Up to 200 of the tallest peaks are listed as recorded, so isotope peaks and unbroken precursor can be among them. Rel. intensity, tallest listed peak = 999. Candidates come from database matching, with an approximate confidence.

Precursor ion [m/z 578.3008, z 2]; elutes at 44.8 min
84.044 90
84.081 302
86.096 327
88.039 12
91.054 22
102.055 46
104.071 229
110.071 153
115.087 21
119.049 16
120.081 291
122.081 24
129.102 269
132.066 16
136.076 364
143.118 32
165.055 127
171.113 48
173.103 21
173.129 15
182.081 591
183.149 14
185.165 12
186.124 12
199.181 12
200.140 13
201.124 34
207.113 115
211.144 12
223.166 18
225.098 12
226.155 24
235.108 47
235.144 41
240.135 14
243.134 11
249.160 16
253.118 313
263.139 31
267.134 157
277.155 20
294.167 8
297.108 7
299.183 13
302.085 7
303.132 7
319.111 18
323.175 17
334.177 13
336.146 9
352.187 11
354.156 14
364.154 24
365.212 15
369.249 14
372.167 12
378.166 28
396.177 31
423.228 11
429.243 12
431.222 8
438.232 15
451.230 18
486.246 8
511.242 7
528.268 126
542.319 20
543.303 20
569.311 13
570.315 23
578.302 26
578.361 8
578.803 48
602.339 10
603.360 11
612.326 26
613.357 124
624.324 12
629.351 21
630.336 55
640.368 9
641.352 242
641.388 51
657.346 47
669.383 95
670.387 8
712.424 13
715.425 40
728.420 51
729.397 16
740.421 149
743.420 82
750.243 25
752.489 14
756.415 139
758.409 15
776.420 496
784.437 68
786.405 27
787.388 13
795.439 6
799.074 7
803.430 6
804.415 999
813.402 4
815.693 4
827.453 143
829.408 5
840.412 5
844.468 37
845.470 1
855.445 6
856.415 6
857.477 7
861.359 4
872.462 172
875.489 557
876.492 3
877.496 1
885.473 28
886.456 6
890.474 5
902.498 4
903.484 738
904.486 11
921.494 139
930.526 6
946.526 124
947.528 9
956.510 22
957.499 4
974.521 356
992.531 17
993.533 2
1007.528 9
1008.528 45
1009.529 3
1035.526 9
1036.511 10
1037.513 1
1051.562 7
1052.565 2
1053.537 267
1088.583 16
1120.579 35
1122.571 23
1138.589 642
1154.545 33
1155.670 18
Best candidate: FSHRIYVAY (high, 99%)
Modifications: none
Molecular formula: C56H78N14O13
Calculated mass: 1154.5873 Da
Error: -0.2 ppm
Backbone bonds with an ion: 8 of 8
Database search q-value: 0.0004
Species: Homo sapiens
Residues whose order the peaks leave open: none
Peak annotations: 86.096 is imm L/I; 110.071 is imm H; 120.081 is imm F; 136.076 is imm Y; 143.118 is int VA-CO; 171.113 is int VA; 182.081 is y_1; 207.113 is a_2; 225.098 is int SH; 235.108 is b_2; 235.144 is int YV-CO; 249.160 is int IY-CO; 253.118 is y_2; 263.139 is int YV; 277.155 is int IY; 294.167 is int HR; 334.177 is y_3-H2O; 352.187 is y_3; 354.156 is b_3-H2O; 372.167 is b_3; 511.242 is b_4-NH3; 528.268 is b_4; 570.315 is int HRIY; 578.302 is prec 2+; 613.357 is a_5; 624.324 is b_5-NH3; 641.352 is b_5; 776.420 is a_6; 784.437 is y_6; 786.405 is b_6-H2O; 787.388 is b_6-NH3; 804.415 is b_6; 875.489 is a_7; 876.492 is a_7 M+1; 877.496 is a_7 M+2; 885.473 is b_7-H2O; 886.456 is b_7-NH3; 903.484 is b_7; 904.486 is b_7 M+1; 921.494 is y_7; 946.526 is a_8; 947.528 is a_8 M+1; 956.510 is b_8-H2O; 957.499 is b_8-NH3; 974.521 is b_8; 1008.528 is y_8; 1009.529 is y_8 M+1

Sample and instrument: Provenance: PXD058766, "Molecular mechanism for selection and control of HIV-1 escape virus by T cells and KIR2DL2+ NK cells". Species in the dataset: Homo sapiens and Human immunodeficiency virus 1. Recorded for this sample: strain: CD4.221-C*12:02; material: B lymphoblastoid cells; treatment: HIV-1 NL4-3 PolV472A infection; genotype: virus Pol V472A mutant; time: 3 days post infection; extract: HLA class I peptides (W6/32 immunoprecipitation); fraction: even fraction pool. Peptides analyzed as is, no protease digest. Instrument used: Q Exactive HF.